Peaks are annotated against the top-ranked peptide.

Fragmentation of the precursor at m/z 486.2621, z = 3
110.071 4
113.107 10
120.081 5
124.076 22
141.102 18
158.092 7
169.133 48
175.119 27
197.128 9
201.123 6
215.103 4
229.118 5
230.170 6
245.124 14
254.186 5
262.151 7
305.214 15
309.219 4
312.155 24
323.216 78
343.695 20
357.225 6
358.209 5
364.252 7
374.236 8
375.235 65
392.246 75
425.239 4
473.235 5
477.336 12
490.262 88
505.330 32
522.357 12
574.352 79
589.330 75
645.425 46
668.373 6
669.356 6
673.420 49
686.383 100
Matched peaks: 158.092 y1-NH3+ | 169.133 int(VP-CO) | 175.119 y1+ | 197.128 int(VP) | 201.123 int(LS) | 215.103 int(VD) | 229.118 int(DL) | 245.124 y2-NH3+ | 262.151 y2+ | 305.214 tag ion | 312.155 int(PVD) | 343.695 y6++ | 357.225 y3-H2O+ | 358.209 y3-NH3+ | 364.252 a1+ | 375.235 y3+ | 392.246 b1+ | 425.239 int(PVDL) | 473.235 y4-NH3+ | 477.336 a2+ | 490.262 y4+ | 505.330 b2+ | 574.352 b3-H3PO4+ | 589.330 y5+ | 668.373 y6-H2O+ | 669.356 y6-NH3+ | 673.420 b4-H3PO4+ | 686.383 y6+
Candidate peptides:
- (+304.21)-SLS(+79.97)VPVDLSR (0.99)
Formula: C54[13C]7H107N14[15N]2O22P
Intensity explained: 79%
Cleavages seen: 8 of 9
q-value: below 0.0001
Protein: Protein FAM53C (FAM53C, Q9NYF3)
Position in protein: 120-129
Species: Homo sapiens
Measured neutral mass: 1455.764 Da
Residues whose order the peaks leave open: S3-V4

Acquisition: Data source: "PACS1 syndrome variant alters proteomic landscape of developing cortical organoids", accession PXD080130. In terms of species, the sample is from Homo sapiens. The sample: material: cortical organoids. Digestion protease: trypsin. Fragmentation by HCD; spectra measured on Orbitrap Fusion Lumos.